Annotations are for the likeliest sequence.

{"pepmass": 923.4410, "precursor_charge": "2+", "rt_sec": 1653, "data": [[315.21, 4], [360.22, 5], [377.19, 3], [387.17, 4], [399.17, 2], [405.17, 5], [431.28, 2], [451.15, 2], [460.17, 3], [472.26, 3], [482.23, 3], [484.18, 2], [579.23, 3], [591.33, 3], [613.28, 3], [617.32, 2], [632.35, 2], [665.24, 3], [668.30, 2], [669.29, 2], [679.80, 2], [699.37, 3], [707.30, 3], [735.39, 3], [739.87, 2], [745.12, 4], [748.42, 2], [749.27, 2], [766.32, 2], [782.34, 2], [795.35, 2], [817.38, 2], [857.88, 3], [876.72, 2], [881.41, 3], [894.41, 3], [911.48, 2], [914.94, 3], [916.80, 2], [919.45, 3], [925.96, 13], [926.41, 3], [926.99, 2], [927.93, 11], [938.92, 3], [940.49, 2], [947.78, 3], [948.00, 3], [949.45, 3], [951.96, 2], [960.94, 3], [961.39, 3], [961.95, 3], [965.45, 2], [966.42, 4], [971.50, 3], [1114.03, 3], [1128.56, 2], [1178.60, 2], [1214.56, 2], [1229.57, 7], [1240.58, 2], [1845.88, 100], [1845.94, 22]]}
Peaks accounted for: y4 at 482.23; y6 at 668.30; y7 at 782.34; y12 at 1229.57; y13^2 at 679.80; y16^2 at 817.38; b3 at 360.22; b4 at 431.28; b6 at 617.32; b12 at 1178.60; y17-H2O^2 at 857.88; parent-NH3^2 at 914.94; parent at 1845.88
Top candidate: LVFAGEPAHAANAN[+0.9840]GYDK - 45%
Measured neutral mass: 1844.867 Da

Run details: The material is from Caulobacter vibrioides NA1000. Experimental condition: strain: NA1000; material: whole cells. Proteolysis was carried out with trypsin. Note that the instrument was timsTOF Pro.